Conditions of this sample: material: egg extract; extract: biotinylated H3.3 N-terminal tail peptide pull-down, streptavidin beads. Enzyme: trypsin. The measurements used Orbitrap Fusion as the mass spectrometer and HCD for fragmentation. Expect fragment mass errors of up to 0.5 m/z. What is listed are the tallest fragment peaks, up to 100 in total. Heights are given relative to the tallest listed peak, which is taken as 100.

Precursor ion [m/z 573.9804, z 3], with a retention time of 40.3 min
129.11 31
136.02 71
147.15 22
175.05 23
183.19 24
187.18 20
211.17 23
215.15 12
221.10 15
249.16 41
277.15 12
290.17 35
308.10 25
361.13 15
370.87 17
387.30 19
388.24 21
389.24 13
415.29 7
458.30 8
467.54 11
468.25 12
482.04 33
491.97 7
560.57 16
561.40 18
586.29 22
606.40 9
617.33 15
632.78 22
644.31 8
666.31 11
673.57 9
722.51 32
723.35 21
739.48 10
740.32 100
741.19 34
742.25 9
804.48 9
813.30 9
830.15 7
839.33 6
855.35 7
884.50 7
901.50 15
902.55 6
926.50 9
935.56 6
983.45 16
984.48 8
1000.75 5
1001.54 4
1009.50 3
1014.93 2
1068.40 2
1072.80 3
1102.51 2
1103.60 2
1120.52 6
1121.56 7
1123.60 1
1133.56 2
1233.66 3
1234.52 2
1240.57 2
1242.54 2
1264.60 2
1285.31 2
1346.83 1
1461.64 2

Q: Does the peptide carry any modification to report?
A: None.

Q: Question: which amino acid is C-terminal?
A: Lysine, K.

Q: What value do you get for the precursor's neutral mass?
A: 1718.919 Da; that is (m/z − 1.00728) times 3.

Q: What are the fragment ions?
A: y1 +K at 147.15, y4 +LAG at 388.24, y6 +PT at 586.29, y9 +EMH at 983.45, y10 +H at 1120.52, y10 2+ at 560.57, y11 +I at 1233.66, y11 2+ at 617.33, y12 +L at 1346.83, y13 2+ +P at 722.51, y13 3+ at 482.04, b2 +IY at 277.15, y1-H2O at 129.11, a2 at 249.16, Y immonium at 136.02, y9 M+1 at 984.48, y11 M+1 at 1234.52

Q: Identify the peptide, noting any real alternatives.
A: IYPLIHEMHPTLAGK
Est. probability: 0.99

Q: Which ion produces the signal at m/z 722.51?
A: The ion observed at m/z 722.51 is y13 2+. It represents the last 13 residues (PLIHEMHPTLAGK), charge 2+.

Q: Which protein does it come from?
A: Embryonic polyadenylate-binding protein B (epabp-b, Q6GR16), residues 563 to 577 (not unique: other genes encoding it, 1).

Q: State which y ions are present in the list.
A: y1, y4, y6, y9, y10, y11, y12 and y13.

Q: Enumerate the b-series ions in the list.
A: b2.